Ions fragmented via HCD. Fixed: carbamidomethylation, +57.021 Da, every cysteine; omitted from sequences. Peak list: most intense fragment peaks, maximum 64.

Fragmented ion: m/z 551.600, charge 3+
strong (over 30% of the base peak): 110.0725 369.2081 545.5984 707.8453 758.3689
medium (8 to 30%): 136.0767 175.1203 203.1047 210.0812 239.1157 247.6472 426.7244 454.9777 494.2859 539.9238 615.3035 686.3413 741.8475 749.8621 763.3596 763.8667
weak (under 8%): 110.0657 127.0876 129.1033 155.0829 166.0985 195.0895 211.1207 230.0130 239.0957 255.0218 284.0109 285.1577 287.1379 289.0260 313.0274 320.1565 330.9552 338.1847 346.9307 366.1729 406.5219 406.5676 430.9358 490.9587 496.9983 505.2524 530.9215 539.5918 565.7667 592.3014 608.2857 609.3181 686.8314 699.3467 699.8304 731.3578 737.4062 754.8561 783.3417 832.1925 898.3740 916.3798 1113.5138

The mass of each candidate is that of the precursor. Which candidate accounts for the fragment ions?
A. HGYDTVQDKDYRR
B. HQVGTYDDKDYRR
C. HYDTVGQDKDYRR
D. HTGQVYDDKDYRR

Answer: D
b and y ions matched in the spectrum: 10 for A, 10 for B, 9 for C and 13 for D.

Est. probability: 99%
Peak identities: 175.1203 (y1), 494.2859 (y3), 247.6472 (y3^2+), 609.3181 (y4), 737.4062 (y5), 369.2081 (y5^2+), 426.7244 (y6^2+), 565.7667 (y8^2+), 615.3035 (y9^2+), 707.8453 (y11^2+), 758.3689 (y12^2+), 239.1157 (b2), 686.3413 (b6), 916.3798 (b8), 1113.5138 (y8-NH3), 749.8621 (y12-NH3^2+), 505.2524 (b5-H2O), 783.3417 (b7-H2O), 898.3740 (b8-H2O), 211.1207 (a2), 545.5984 (parent-H2O^3+), 285.1577 (GQV internal), 287.1379 (TGQ internal), 110.0725 (imm. H), 136.0767 (imm. Y)